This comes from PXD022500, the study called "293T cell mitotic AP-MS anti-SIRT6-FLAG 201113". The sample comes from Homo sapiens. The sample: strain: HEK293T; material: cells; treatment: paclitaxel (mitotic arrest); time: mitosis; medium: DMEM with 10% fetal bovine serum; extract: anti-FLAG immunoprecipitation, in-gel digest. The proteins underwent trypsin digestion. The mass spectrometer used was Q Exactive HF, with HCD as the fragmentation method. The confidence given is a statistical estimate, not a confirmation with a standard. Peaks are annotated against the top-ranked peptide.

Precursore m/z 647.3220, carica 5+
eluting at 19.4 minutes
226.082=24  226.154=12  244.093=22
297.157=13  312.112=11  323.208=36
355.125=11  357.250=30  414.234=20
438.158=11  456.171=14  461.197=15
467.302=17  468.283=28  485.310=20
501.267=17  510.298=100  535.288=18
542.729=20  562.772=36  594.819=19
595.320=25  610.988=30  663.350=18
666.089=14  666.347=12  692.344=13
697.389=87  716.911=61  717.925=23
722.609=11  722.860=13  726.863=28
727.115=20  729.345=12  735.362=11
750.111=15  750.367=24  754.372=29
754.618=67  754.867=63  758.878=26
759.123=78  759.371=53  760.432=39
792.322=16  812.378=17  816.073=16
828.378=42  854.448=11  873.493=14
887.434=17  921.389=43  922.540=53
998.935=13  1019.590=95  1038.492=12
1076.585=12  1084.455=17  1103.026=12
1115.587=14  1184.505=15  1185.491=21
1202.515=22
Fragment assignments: nothing assigned
Best hit: no peptide assigned